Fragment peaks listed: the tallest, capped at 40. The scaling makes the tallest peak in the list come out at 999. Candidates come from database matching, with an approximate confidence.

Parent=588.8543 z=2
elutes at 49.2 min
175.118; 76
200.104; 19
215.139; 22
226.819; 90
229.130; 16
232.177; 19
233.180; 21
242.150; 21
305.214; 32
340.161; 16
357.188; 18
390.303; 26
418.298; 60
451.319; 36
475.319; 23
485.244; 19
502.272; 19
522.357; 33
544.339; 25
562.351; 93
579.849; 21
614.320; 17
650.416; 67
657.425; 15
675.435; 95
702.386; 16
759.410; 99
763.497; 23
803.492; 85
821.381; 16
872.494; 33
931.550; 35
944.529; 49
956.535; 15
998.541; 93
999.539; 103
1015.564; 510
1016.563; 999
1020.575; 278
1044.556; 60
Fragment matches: 175.12 -> y1 +R, 502.27 -> y4 +QQA, 702.39 -> y6 +SL, 759.41 -> y7 +G, 418.30 -> b1 +(+304.21)-L, 475.32 -> b2 +G, 562.35 -> b3 +S, 675.44 -> b4 +L, 803.49 -> b5 +Q, 931.55 -> b6 +Q, 229.13 -> y2-NH3, 357.19 -> y3-NH3, 485.24 -> y4-NH3, 544.34 -> b3-H2O, 657.43 -> b4-H2O, 390.30 -> a1, 579.85 -> parent-H2O++, 305.21 -> cleaved tag
Putative IDs:
- (+304.21)-LGSLQQAR [99%]
Calculated monoisotopic mass: 1175.6947 Da | Intensity explained: 23% | Backbone bonds with an ion: 7 of 7 | Observed mass: 1175.694 Da | Stretches of unproven order: none

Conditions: Protease for the digest: trypsin. Run on Orbitrap Fusion Lumos.